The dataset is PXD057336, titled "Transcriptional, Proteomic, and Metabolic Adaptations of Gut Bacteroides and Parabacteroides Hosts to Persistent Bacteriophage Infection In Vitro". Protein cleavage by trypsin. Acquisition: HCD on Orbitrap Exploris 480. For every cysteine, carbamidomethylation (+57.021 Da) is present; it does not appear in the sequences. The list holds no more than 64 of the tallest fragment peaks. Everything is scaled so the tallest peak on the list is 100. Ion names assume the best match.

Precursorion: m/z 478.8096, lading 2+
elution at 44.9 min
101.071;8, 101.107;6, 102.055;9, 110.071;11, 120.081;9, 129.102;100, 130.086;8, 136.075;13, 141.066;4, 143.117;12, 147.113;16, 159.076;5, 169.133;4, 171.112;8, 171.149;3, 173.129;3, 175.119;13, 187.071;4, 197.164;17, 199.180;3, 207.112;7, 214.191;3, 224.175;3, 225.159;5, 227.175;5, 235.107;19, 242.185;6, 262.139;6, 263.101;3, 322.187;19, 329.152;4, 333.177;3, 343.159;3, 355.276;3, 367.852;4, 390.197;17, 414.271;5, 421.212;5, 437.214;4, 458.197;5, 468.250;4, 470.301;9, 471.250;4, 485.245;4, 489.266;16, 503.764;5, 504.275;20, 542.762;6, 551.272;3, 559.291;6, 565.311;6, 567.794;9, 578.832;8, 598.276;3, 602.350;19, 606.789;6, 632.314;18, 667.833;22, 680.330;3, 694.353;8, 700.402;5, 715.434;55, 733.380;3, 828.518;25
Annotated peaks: 147.11 is y1 +K; 262.14 is y2 +D; 333.18 is y3 +A; 390.20 is y4 +G; 489.27 is y5 +V; 602.35 is y6 +L; 715.43 is y7 +I; 828.52 is y8 +I; 242.19 is b2 +KI; 129.10 is y1-H2O; 130.09 is y1-NH3; 471.25 is y5-H2O; 224.18 is b2-H2O; 225.16 is b2-NH3; 101.11 is a1; 214.19 is a2; 470.30 is precursor-NH3^2+; 343.16 is int. VGAD
Top candidate: KIILVGADK
Reliability: medium
Runners-up: KIIIVGADK (very low)
These differ only by I and L, which have the same mass.
Observed mass: 955.605 Da